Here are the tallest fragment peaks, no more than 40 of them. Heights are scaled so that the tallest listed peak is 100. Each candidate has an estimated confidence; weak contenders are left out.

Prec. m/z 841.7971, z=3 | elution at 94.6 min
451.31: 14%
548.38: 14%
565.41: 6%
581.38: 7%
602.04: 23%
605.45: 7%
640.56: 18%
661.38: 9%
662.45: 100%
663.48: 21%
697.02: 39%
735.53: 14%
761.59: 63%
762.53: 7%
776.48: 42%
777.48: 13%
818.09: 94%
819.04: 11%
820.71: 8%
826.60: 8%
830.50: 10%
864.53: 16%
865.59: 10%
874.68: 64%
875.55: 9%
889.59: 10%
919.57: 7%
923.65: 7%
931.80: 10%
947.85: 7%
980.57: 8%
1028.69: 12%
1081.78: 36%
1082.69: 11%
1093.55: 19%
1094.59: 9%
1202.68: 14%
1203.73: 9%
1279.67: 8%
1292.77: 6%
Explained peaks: 662.45 y3, 818.09 b11^2, 874.68 b12^2, 761.59 b10^2, 776.48 y4, 697.02 b9^2, 663.48 y3+i, 1093.55 b7, 640.56 b8^2, 451.31 y1, 548.38 y2-17, 777.48 y4+i, 931.80 b13^2 or y13^2, 889.59 y5, 1094.59 b7+i, 661.38 b3, 1279.67 b8, 565.41 y2
What it could be:
1. [+304.2071]-IQDPDGYWIEILNPNK[+304.2071] 99%
Cleavages seen: 10 of 15
Organism: Homo sapiens
Peptide ends: one end was not made by the enzyme
Order not shown by the fragments: I1-D3, P4-Y7

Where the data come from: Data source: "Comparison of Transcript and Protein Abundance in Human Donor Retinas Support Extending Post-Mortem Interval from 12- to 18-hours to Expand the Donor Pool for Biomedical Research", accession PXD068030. The sample was sourced from Homo sapiens. Conditions of this sample: material: retina (macular punch inferior to fovea); mixed in multiplex: post-mortem interval 12 h and 18 h, 7 donors; fraction: high pH fraction 29% acetonitrile. The peptides result from digestion with trypsin. Instrument = Orbitrap Eclipse; fragmentation = CID. Fragment masses are of low resolution, good to about 0.5 m/z.